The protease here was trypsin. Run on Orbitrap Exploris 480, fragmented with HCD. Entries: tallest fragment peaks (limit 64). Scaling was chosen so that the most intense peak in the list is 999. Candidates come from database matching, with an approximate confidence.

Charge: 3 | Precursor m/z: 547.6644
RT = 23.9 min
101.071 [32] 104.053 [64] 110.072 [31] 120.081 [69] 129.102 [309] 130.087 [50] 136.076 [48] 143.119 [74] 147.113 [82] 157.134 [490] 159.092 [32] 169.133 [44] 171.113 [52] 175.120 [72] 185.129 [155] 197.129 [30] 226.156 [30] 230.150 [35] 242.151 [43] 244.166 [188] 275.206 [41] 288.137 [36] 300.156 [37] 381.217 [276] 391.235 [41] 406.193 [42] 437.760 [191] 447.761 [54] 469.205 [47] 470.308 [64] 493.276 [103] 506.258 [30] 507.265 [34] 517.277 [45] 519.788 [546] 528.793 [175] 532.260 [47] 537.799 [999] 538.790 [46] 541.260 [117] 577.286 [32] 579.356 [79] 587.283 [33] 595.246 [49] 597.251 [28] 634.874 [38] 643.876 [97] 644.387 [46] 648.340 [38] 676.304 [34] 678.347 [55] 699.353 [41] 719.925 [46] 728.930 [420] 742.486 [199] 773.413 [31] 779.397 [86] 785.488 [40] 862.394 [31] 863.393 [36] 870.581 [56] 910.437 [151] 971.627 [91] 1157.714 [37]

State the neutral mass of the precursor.
Multiplying (m/z − 1.00728) by 3 gives a neutral mass of 1639.971 Da.

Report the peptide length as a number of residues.
The peptide has 15 residues.

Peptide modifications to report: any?
No modification to report.

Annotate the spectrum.
m/z 129.10: y1-H2O+
m/z 130.09: y1-NH3+
m/z 147.11: y1+
m/z 157.13: a2+
m/z 159.09: immonium W
m/z 185.13: b2+
m/z 242.15: b3+
m/z 275.21: y2+
m/z 300.16: internal GIE
m/z 579.36: y10++
m/z 634.87: y11-H2O++
m/z 643.88: y11++
m/z 719.93: y13-H2O++
m/z 728.93: y13++
m/z 742.49: y7+
m/z 870.58: y8+
m/z 971.63: y9+
m/z 1157.71: y10+

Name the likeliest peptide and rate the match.
ALGIEWTKPVGTIKK 99%

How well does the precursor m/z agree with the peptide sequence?
m/z (calc) = 547.6627; error = +3.2 ppm.

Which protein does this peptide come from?
5,10-methylenetetrahydromethanopterin reductase (mer, Q6M159, Methanococcus maripaludis), residues 102 to 116.

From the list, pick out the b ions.
b2 and b3.

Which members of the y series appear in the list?
y1, y2, y7, y8, y9, y10, y11 and y13.